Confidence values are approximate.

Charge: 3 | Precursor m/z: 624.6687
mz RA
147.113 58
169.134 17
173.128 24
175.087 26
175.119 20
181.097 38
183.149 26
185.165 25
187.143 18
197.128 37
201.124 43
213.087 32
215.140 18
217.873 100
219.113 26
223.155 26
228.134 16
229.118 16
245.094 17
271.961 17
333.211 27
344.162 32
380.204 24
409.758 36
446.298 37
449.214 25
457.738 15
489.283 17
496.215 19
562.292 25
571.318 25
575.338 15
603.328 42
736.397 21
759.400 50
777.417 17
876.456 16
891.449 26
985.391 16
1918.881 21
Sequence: M[Oxidation]PVIKPDIANW[Oxidation]ELSVK
ID confidence: probable
Modifications: oxidation on M1 and oxidation on W11
Formula: C85H138N20O25S
Monoisotopic mass: 1870.9863 Da
Precursor mass error: -1.1 ppm
Share of listed intensity explained: 33%
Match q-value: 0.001
Protein match: Propionyl-CoA carboxylase alpha chain, mitochondrial (PCCA, P05165)
Taxon: Homo sapiens
Neutral mass: 1870.984 Da
Marked peaks: 147.113 y1+, 181.097 b2-CH4SO+, 215.140 y4-NH3++, 245.094 b2+, 333.211 y3+, 344.162 b3+, 380.204 y6-H2O++, 446.298 y4+, 575.338 y5+, 759.400 y6-H2O+, 777.417 y6+, 891.449 y7+

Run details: Sampled organism(s): Homo sapiens. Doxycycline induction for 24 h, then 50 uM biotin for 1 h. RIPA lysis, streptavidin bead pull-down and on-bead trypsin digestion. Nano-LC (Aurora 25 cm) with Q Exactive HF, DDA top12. Conditions of this sample: material: cells; extract: streptavidin pull-down of biotinylated proteins. The digestion used trypsin. Measurements were performed with Q Exactive HF as the instrument. Multiply charged fragments may be listed at their singly charged m/z, since the data were charge-deconvoluted.